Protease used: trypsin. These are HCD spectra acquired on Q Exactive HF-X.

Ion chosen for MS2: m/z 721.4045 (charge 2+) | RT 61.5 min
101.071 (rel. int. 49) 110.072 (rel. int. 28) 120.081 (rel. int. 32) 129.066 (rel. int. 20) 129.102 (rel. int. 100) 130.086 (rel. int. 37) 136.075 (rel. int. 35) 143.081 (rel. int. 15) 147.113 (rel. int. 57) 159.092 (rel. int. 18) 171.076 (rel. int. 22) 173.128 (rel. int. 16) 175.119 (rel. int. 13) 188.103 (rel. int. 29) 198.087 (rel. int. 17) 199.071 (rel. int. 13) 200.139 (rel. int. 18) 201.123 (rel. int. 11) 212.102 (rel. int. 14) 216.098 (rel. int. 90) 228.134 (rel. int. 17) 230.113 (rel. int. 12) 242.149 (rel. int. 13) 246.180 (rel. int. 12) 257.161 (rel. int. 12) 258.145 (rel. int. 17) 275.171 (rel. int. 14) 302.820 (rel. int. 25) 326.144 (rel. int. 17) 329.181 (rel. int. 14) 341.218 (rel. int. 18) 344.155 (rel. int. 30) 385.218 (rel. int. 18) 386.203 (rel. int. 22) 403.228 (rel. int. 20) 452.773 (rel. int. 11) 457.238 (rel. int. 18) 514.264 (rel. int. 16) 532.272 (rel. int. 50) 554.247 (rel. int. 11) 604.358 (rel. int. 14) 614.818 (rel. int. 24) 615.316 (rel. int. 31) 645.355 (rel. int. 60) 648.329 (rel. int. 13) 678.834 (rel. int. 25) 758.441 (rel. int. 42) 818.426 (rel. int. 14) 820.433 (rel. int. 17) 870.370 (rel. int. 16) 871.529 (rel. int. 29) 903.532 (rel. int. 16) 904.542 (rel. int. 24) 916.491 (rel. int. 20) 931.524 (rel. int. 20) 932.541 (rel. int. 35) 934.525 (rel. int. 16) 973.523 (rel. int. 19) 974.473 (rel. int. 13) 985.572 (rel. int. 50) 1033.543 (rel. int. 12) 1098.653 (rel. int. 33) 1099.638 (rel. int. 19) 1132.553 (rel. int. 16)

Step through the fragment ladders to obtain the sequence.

With m/z 721.4045 and charge 2+, the precursor has a neutral mass of 1440.794 Da.

y ladder as read from the C-terminus, with water plus a proton (19.018) as the base:
y1 147.113: +128.095 = K
y2 275.171: +128.058 = Q
y3 403.228: +128.057 = Q
y4 532.272: +129.044 = E
y5 645.355: +113.083 = L/I
y6 758.441: +113.086 = L/I
y7 871.529: +113.088 = L/I
y8 985.572: +114.043 = N
y9 1098.653: +113.081 = L/I
Last y ion to whole peptide (MH+): 343.15 = an unresolved gap

Beginning at a proton (1.007), read the b ions from the N-terminus:
b2 216.098: +215.091 = a gap (could be N + T, or Q + S, in either order)
b3 344.155: +128.057 = Q
b4 457.238: +113.083 = L/I

Reading, N- to C-terminus: <215.091>QLNLLLEQQK (unresolved stretches are given as masses). Leu and Ile weigh the same, so both are written L.

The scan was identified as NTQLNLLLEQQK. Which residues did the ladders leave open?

Gap 215.091 -> NT (215.091)
Whole peptide: calculated 1440.794 Da, measured 1440.794.

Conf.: 99%
Peak assignments: 101.071 is imm. Q, 129.102 is y1-H2O, 130.086 is y1-NH3, 147.113 is y1, 188.103 is a2, 198.087 is b2-H2O, 199.071 is b2-NH3, 200.139 is int. LN-CO, 212.102 is int. TQ-H2O, 216.098 is b2, 228.134 is int. LN, 230.113 is int. TQ, 242.149 is int. QL, 257.161 is y2-H2O, 258.145 is y2-NH3, 275.171 is y2, 326.144 is b3-H2O, 341.218 is int. LNL, 344.155 is b3, 385.218 is y3-H2O, 386.203 is y3-NH3, 403.228 is y3, 457.238 is b4, 514.264 is y4-H2O, 532.272 is y4, 645.355 is y5, 758.441 is y6, 871.529 is y7, 985.572 is y8, 1098.653 is y9